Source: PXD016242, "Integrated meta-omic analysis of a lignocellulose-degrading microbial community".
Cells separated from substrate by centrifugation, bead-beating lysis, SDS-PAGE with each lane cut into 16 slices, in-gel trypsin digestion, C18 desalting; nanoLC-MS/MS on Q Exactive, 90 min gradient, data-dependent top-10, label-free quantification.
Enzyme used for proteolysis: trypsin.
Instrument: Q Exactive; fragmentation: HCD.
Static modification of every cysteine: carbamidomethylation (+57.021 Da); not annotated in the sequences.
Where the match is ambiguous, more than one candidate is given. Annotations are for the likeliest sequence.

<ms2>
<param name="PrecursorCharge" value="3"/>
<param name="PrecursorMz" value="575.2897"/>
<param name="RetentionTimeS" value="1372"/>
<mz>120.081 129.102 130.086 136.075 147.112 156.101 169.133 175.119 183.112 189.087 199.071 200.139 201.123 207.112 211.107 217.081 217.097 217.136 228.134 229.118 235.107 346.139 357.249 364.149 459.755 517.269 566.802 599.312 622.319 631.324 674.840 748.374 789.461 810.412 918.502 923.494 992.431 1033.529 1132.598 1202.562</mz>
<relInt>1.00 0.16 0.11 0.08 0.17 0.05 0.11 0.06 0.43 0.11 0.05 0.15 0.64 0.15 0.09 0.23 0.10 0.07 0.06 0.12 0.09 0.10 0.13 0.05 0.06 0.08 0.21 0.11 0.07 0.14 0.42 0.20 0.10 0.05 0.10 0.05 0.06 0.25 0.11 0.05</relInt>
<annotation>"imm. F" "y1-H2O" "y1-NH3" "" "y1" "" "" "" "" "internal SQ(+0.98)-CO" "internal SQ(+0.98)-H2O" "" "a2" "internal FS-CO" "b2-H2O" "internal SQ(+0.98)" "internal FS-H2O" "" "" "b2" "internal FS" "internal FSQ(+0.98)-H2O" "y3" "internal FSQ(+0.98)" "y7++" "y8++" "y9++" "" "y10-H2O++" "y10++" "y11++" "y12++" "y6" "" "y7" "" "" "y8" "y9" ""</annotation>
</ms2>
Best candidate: EVFSQ(+0.98)VDEFREPLK
Chance of being right: 99%
Elemental formula: C78H118N18O26
Calculated monoisotopic mass: 1722.8465 Da
Precursor error: +0.5 ppm
Share of listed intensity explained: 79%
Measured neutral mass: 1722.847 Da